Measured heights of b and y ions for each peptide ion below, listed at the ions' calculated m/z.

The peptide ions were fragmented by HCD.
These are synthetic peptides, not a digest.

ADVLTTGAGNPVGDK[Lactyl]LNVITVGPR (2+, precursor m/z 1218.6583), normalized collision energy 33
[175.1190] 10 (y1)
[272.1717] 6 (y2)
[286.1397] 28 (b3)
[329.1932] 41 (y3)
[399.2238] 11 (b4)
[428.2616] 10 (y4)
[500.2715] 7 (b5)
[529.3093] 27 (y5)
[642.3933] 16 (y6)
[741.4617] 8 (y7)
[768.9409] 13 (y14++)
[855.5047] 15 (y8)
[900.4421] 5 (b10)
[968.5887] 14 (y9)
[1168.7048] 30 (y10)
[1283.7318] 13 (y11)
[1340.7533] 59 (y12)
[1439.8217] 8 (y13)
[1536.8744] 100 (y14)
[1650.9174] 8 (y15)
[1707.9388] 23 (y16)
[1778.9760] 9 (y17)
[1835.9974] 11 (y18)
[1937.0450] 6 (y19)

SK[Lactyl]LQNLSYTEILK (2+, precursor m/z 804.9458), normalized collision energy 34
[147.1128] 18 (y1)
[260.1969] 14 (y2)
[288.1554] 100 (b2)
[373.2809] 9 (y3)
[401.2395] 34 (b3)
[502.3235] 7 (y4)
[529.2980] 4 (b4)
[603.3712] 15 (y5)
[643.3409] 3 (b5)
[756.4250] 4 (b6)
[766.4345] 12 (y6)
[853.4666] 35 (y7)
[966.5506] 18 (y8)
[1080.5935] 26 (y9)
[1208.6521] 20 (y10)
[1236.6107] 1 (b10)
[1321.7362] 26 (y11)

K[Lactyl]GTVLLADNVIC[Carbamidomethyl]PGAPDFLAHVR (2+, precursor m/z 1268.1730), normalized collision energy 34
[175.1190] 25 (y1)
[258.1448] 26 (b2)
[274.1874] 9 (y2)
[359.1925] 31 (b3)
[411.2463] 8 (y3)
[458.2609] 8 (b4)
[482.2834] 15 (y4)
[571.3450] 12 (b5)
[742.4359] 50 (y6)
[954.5156] 34 (y8)
[1025.5527] 10 (y9)
[1082.5741] 7 (y10)
[1083.6045] 13 (b10)
[1179.6270] 100 (y11)
[1510.7933] 38 (b14)

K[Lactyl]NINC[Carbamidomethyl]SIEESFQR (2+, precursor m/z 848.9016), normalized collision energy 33
[175.1190] 28 (y1)
[303.1775] 6 (y2)
[315.1663] 100 (b2)
[428.2504] 34 (b3)
[450.2459] 8 (y3)
[537.2780] 34 (y4)
[542.2933] 6 (b4)
[666.3206] 30 (y5)
[795.3632] 41 (y6)
[908.4472] 27 (y7)
[995.4792] 57 (y8)

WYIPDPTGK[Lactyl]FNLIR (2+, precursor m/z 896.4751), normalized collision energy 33
[175.1190] 11 (y1)
[288.2030] 3 (y2)
[350.1499] 58 (b2)
[401.2871] 3 (y3)
[463.2340] 6 (b3)
[510.7955] 2 (y8++)
[515.3300] 2 (y4)
[559.3218] 27 (y9++)
[616.8353] 2 (y10++)
[662.3984] 6 (y5)
[665.3617] 12 (y11++)
[721.9037] 5 (y12++)
[862.5145] 3 (y6)
[919.5359] 13 (y7)
[1020.5837] 9 (y8)
[1117.6365] 100 (y9)
[1232.6633] 9 (y10)
[1329.7162] 95 (y11)
[1442.8002] 5 (y12)

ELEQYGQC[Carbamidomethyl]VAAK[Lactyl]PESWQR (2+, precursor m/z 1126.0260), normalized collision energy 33
[175.1190] 19 (y1)
[243.1339] 11 (b2)
[303.1775] 4 (y2)
[372.1765] 4 (b3)
[576.2889] 21 (y4)
[663.2985] 4 (b5)
[802.3842] 100 (y6)
[848.3785] 3 (b7)
[1002.5003] 26 (y7)
[1073.5375] 30 (y8)
[1144.5746] 45 (y9)
[1243.6429] 19 (y10)
[1588.7537] 7 (y13)

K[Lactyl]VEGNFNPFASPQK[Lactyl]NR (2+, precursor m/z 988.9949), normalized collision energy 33
[175.1190] 24 (y1)
[289.1619] 5 (y2)
[300.1918] 14 (b2)
[429.2344] 10 (b3)
[489.2780] 5 (y3)
[600.2988] 5 (b5)
[714.3893] 35 (y5)
[747.3672] 7 (b6)
[801.4213] 40 (y6)
[872.4584] 17 (y7)
[1019.5269] 5 (y8)
[1116.5796] 100 (y9)
[1230.6226] 31 (y10)
[1377.6909] 10 (y11)
[1491.7339] 5 (y12)
[1548.7554] 13 (y13)
[1677.7980] 10 (y14)